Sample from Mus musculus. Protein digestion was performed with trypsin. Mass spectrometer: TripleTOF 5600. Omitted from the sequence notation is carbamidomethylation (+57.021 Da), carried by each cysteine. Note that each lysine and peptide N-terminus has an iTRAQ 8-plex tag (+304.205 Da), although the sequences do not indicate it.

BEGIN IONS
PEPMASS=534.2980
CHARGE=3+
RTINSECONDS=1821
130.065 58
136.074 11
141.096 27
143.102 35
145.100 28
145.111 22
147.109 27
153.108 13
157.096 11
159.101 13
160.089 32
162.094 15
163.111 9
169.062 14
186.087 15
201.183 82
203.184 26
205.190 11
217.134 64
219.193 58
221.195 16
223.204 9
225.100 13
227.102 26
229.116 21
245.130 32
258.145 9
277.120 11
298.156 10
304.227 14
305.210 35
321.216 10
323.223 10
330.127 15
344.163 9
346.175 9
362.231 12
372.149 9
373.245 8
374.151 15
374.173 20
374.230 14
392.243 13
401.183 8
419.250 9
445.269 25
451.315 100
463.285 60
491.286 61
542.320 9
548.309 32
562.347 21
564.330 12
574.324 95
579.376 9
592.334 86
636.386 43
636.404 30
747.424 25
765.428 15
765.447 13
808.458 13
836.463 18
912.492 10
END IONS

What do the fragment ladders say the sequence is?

Precursor neutral mass is 1599.872 Da (m/z 534.2980, charge state 3+).

y fragments, read from the C-terminus, starting with one water and one proton (19.018):
y1 451.315: +432.297 = K(+304.21)
y2 579.376: +128.061 = Q
y3 636.404: +57.028 = G
y4 765.447: +129.043 = E
Subtract the last y ion from the whole peptide (MH+): 835.43 = unidentified residues

b ions read from the N-terminal end; the starting point is a proton (1.007):
b1 491.286: +490.279 = W with the terminal +304.21
b2 592.334: +101.048 = T
b4 836.463: +244.129 = a gap, perhaps F + P, or L/I + M

From these steps alone: WT[244.129]EGQK.

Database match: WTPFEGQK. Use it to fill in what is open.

Gap 244.129 -> PF (244.121)
Total: 1599.887 Da calculated, 1599.872 Da from the precursor.

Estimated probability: 99%
Peak identities: 305.210: intact tag | 346.175: internal-TPF | 451.315: y1 | 491.286: b1 | 562.347: y2-NH3 | 574.324: b2-H2O | 579.376: y2 | 592.334: b2 | 636.404: y3 | 747.424: y4-H2O | 765.447: y4 | 808.458: a4 | 836.463: b4 | 912.492: y5